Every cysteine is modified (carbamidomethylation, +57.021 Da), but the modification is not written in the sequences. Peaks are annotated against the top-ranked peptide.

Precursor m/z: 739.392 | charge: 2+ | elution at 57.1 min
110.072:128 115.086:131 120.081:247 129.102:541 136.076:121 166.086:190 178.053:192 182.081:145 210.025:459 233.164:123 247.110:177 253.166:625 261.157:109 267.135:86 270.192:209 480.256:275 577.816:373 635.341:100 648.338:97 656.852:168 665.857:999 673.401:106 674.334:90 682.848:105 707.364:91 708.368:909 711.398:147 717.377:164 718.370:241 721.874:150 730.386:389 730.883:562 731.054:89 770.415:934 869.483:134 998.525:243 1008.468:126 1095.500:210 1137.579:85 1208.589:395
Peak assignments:
166.09 → y1
267.14 → y2
480.26 → y4
708.37 → y6
1008.47 → y9
1095.50 → y10
1208.59 → y11
682.85 → y12 2+
270.19 → b2
770.42 → b7
869.48 → b8
998.53 → b9
577.82 → b10 2+
656.85 → b12 2+
674.33 → y12-NH3 2+
253.17 → b2-NH3
648.34 → b12-NH3 2+
730.39 → precursor-H2O 2+
730.88 → precursor-NH3 2+
120.08 → imm. F
Assignment: IRLSGQDVERGTF
Reliability: high, 99%
Modifications: none
Monoisotopic mass: 1476.7685 Da
Explained intensity: 60%
Backbone bonds with an ion: 10 of 12
Protein match: 2-oxoglutarate dehydrogenase complex component E1 (OGDH, Q02218)
Protein positions: 671-683

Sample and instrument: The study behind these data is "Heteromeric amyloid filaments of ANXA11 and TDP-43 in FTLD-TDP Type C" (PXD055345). Sample from Homo sapiens. Conditions of this sample: material: prefrontal cortex, sarkosyl-insoluble filament extract; clinical group: FTLD-TDP type C; extract: sarkosyl-insoluble, chymotrypsin digest; fraction: 3. The peptides come from proteins digested with chymotrypsin. Mass spectrometer: Q Exactive Plus. Fragmentation method: HCD.